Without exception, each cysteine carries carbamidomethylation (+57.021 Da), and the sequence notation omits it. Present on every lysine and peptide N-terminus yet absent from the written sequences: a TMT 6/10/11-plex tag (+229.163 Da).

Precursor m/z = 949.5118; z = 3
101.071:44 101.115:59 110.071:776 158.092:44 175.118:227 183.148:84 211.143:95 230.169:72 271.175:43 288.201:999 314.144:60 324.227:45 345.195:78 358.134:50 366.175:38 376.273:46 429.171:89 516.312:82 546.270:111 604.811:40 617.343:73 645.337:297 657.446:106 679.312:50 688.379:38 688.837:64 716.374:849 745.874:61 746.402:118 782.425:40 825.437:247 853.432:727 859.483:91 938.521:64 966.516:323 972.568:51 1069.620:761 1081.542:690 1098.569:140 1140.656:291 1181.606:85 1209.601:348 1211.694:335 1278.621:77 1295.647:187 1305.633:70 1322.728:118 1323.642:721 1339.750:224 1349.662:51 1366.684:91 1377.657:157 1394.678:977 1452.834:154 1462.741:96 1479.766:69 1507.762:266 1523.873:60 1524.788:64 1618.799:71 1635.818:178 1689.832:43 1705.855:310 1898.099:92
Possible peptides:
- DNSVAHIDQNALQAAPLLTELDLR (0.99)
Elemental formula: C120[13C]4H205N34[15N]O41 | Monoisotopic mass: 2845.5137 Da | Mass error: -0.0 ppm | Species: Nematostella vectensis | Order taken from the database: N2-S3, T19-E20, L21-D22
Assignments:
101.071: immonium Q
110.071: immonium H
158.092: y1-NH3
175.118: y1
183.148: internal-PL-CO
211.143: internal-PL
230.169: intact tag
271.175: y2-NH3
288.201: y2
314.144: internal-QNA
324.227: internal-PLL
345.195: b1
358.134: internal-DQN
366.175: internal-HID
429.171: internal-DQNA
516.312: y4
546.270: b3
617.343: a4
645.337: b4
688.379: a5
688.837: b11-H2O²⁺
716.374: b5
745.874: b12-NH3²⁺
746.402: y6
825.437: a6
853.432: b6
859.483: y7
938.521: a7
966.516: b7
972.568: y8
1069.620: y9
1081.542: b8
1140.656: y10
1181.606: a9
1209.601: b9
1211.694: y11
1295.647: a10
1305.633: b10-H2O
1322.728: y12-NH3
1323.642: b10
1339.750: y12
1366.684: a11
1377.657: b11-NH3
1394.678: b11
1452.834: y13
1479.766: a12
1507.762: b12
1523.873: y14
1618.799: b13-NH3
1635.818: b13
1689.832: b14-NH3

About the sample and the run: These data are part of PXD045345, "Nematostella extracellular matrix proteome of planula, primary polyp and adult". This one is from Nematostella vectensis. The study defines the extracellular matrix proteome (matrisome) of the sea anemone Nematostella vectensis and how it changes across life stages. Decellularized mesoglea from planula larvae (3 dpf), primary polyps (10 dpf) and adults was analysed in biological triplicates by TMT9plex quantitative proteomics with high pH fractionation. Sample conditions: material: decellularized mesoglea (extracellular matrix). The digesting enzyme was trypsin. Which instrument? Q Exactive.